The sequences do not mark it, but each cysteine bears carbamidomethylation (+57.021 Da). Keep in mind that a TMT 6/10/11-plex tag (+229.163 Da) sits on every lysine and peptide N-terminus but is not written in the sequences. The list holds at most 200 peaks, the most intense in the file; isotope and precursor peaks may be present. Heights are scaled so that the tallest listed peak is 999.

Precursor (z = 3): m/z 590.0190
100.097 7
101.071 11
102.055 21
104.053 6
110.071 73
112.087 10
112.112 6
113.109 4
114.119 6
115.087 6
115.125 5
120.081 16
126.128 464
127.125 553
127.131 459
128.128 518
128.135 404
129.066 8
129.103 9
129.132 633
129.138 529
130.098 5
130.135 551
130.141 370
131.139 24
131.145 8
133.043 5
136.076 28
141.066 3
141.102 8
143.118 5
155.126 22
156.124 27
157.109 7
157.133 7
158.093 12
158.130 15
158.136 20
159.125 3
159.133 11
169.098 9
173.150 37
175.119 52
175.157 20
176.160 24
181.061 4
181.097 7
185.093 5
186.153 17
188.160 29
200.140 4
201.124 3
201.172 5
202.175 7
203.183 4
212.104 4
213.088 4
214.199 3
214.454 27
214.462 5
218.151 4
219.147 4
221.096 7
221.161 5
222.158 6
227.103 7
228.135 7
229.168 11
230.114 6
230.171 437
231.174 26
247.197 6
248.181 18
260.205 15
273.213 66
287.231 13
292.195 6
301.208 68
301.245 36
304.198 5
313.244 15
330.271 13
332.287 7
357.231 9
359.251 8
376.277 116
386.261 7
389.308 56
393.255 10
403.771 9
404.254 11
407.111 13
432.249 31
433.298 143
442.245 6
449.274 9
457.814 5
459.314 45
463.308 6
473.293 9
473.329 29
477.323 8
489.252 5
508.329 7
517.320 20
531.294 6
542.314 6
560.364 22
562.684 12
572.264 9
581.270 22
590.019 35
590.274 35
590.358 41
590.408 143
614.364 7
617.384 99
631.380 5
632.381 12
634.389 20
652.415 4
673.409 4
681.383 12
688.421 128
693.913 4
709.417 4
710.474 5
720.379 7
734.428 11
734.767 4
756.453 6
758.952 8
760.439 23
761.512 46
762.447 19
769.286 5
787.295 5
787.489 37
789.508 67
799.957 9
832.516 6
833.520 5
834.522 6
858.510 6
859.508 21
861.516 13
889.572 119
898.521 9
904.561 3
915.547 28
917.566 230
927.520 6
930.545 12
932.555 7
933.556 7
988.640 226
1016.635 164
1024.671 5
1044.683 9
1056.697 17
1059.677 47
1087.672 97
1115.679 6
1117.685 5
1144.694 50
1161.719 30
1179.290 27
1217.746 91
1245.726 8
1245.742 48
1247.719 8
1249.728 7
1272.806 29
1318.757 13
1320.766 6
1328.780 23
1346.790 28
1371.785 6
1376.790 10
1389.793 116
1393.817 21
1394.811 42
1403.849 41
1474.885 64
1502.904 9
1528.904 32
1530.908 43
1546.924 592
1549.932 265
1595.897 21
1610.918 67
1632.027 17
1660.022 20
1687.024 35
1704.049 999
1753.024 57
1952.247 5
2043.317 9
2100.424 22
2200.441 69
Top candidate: AMKQVAGTM[Oxidation]K 99%
Elemental formula: C68[13C]12H141N16[15N]3O20S2 | Theoretical neutral mass: 1767.0355 Da | Precursor error: -0.2 ppm | Explained intensity: 62% | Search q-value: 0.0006 | Source protein: ATP synthase F(1) complex subunit alpha, mitochondrial (ATP5F1A, P25705) | Protein positions: 425-434 | Taxon: Homo sapiens | Measured neutral mass: 1767.035 Da
Ions assigned: 101.071: imm(Q), 104.053: imm(M), 126.128: reporter, 127.125: reporter, 127.131: reporter, 128.128: reporter, 128.135: reporter, 129.132: reporter, 129.138: reporter, 130.135: reporter, 130.141: reporter, 131.139: reporter, 131.145: reporter, 230.171: tag ion, 231.174: tag ion M+1, 273.213: a1, 301.208: b1, 359.251: y1-NH3, 376.277: y1, 404.254: a2, 432.249: b2, 459.314: y2-CH4SO, 560.364: y3-CH4SO, 590.019: precursor+++, 590.358: precursor+++ M+1, 614.364: b8-H2O++, 617.384: y4-CH4SO, 681.383: y4, 688.421: y5-CH4SO, 734.428: y9++, 761.512: a3, 787.489: y6-CH4SO, 789.508: b3, 889.572: a4, 915.547: y7-CH4SO, 917.566: b4, 988.640: a5, 1016.635: b5, 1059.677: a6, 1087.672: b6, 1144.694: b7, 1217.746: a8, 1245.742: b8, 1272.806: y8-CH4SO, 1328.780: b9-CH4SO, 1403.849: y9-CH4SO

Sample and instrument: The sample was taken from Homo sapiens. Cleaved with trypsin. Instrument: Q Exactive HF-X. Multiply charged fragments may be listed at their singly charged m/z, since the data were charge-deconvoluted.